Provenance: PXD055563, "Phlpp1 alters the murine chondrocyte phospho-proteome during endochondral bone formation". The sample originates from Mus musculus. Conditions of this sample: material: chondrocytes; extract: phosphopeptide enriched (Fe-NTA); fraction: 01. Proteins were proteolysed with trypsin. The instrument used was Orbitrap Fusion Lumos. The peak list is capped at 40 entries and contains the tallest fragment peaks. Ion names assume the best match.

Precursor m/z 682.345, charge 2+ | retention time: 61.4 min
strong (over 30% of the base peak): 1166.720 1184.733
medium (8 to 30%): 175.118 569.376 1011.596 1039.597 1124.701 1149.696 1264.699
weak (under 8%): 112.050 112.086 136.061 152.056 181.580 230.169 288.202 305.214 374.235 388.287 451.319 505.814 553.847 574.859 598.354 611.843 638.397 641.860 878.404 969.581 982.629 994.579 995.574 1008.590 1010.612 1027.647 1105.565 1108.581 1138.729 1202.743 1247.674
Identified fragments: 175.118 = y1; 288.202 = y2; 569.376 = y5; 638.397 = y6-H3PO4; 112.086 = imm R-NH3; 305.214 = cleaved tag
Peptide call: (+304.21)-S(+79.97)RS(+79.97)PLAIR 0.85
Modifications: a TMTpro tag on the N-terminus, phosphorylation on S1 and phosphorylation on S3
Formula: C46[13C]7H97N15[15N]2O20P2
Backbone bonds with an ion: 3 of 7
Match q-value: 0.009
Measured neutral mass: 1362.675 Da
Residues the ladder does not order: S1-S3, P4-A6